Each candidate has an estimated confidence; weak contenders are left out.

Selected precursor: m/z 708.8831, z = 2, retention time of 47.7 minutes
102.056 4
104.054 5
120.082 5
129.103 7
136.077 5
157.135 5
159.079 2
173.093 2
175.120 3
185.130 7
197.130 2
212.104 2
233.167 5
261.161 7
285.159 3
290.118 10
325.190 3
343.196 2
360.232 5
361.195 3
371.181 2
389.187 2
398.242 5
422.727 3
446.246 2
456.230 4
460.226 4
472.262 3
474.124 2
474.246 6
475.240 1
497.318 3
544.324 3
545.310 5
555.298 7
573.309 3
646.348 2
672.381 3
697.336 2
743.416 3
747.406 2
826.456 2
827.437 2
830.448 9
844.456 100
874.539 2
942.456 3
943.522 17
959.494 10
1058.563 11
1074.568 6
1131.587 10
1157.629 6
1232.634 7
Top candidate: LATGMVPTTAIGER - secure, 99%
Formula: C60H105N17O20S
Matched intensity: 67%
Bonds covered: 9 of 13
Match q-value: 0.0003
Peptide ends: one end was not made by the enzyme
Residues the ladder does not order: L1-A2, A10-E13
Interpreted peaks:
- y1 +R, 175.120
- y5, 545.310
- y6 +T, 646.348
- y7 +T, 747.406
- y8 +P, 844.456
- y8(2+), 422.727
- y9 +V, 943.522
- y9(2+), 472.262
- y10 +M, 1074.568
- y11 +G, 1131.587
- y12 +T, 1232.634
- b2 +LA, 185.130
- b4 +TG, 343.196
- b5 +M, 474.246
- b6 +V, 573.309
- y8-H2O, 826.456
- y8-NH3, 827.437
- b4-H2O, 325.190
- b5-H2O, 456.230
- b6-H2O, 555.298
- a2, 157.135
- a5, 446.246
- AT internal, 173.093
- VP internal, 197.130
- TGM internal, 290.118
- TGMV internal, 389.187
- E immonium, 102.056
- M immonium, 104.054

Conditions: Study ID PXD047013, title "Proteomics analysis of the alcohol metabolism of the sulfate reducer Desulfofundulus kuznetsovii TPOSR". Species of origin: Desulfofundulus sp. TPOSR. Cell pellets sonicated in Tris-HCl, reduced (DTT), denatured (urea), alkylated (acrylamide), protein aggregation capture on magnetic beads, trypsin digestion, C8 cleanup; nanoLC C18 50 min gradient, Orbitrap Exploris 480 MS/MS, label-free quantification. Conditions of this sample: strain: TPOSR (DSM 110707); genome: GCF_011393055.1; material: cells; treatment: lactate (20 mM) as electron donor; time: mid-exponential phase. The enzyme used for digestion was trypsin. Fragmentation was carried out by HCD, with Orbitrap Exploris 480 as the instrument.